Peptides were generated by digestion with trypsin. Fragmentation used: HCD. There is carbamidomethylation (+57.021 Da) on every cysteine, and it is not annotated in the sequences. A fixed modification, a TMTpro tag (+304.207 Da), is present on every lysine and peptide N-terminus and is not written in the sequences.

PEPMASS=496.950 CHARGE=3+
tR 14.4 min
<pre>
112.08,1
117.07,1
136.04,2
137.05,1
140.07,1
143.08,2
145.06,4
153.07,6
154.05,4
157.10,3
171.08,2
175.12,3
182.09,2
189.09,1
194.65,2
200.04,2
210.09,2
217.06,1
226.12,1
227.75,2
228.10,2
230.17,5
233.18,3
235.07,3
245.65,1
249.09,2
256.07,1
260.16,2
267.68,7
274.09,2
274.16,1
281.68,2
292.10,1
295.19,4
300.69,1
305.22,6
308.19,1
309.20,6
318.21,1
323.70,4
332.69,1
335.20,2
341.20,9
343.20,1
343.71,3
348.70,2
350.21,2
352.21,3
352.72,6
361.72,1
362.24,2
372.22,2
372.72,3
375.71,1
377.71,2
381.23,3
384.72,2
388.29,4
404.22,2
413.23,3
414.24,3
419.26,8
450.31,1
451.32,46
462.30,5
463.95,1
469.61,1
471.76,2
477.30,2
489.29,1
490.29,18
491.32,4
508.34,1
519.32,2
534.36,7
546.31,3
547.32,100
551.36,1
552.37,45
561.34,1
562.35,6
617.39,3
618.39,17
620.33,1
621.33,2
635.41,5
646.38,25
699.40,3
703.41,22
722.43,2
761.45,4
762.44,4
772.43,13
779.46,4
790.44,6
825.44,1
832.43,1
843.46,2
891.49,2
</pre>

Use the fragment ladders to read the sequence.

The 3+ precursor at m/z 496.950 corresponds to a neutral mass of 1487.828 Da.

Here is the y series, read from the C-terminus and starting from water plus a proton (19.018):
y1 451.32: +432.30 = K(+304.21)
y2 552.37: +101.05 = T
y3 699.40: +147.03 = M(+15.99)
y5 843.46: +144.06 = maybe G + S; order not shown
Beyond the last y ion, up to the whole peptide (MH+): 645.38 = an unassigned stretch

b ladder from the N-terminus, baseline proton = 1.007:
b1 362.24: +361.23 = G with the terminal +304.21
b2 419.26: +57.02 = G
b3 490.29: +71.03 = A
b4 547.32: +57.03 = G
b5 646.38: +99.06 = V
b6 703.41: +57.03 = G
b7 790.44: +87.03 = S
Between the last b ion and the whole peptide (MH+ - H2O): 680.38 = an unassigned stretch

The match is GGAGVGSM(ox)TK (calculated mass 1487.826 Da).

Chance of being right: 0.99
Fragment annotation: {"451.32": "y1", "552.37": "y2", "699.40": "y3", "350.21": "y3^2", "843.46": "y5", "362.24": "b1", "419.26": "b2", "490.29": "b3", "547.32": "b4", "646.38": "b5", "703.41": "b6", "790.44": "b7", "534.36": "y2-H2O", "267.68": "y2-H2O^2", "635.41": "y3-CH4SO", "318.21": "y3-CH4SO^2", "341.20": "y3-H2O^2", "384.72": "y4-H2O^2", "779.46": "y5-CH4SO", "825.44": "y5-H2O", "413.23": "y5-H2O^2", "772.43": "b7-H2O", "462.30": "a3", "519.32": "a4", "618.39": "a5", "762.44": "a7", "117.07": "internal GS-CO", "145.06": "internal GS", "157.10": "internal GV", "217.06": "internal SM(ox)-H2O", "235.07": "internal SM(ox)", "249.09": "internal M(ox)T", "274.09": "internal GSM(ox)-H2O", "292.10": "internal GSM(ox)", "305.22": "tag ion"}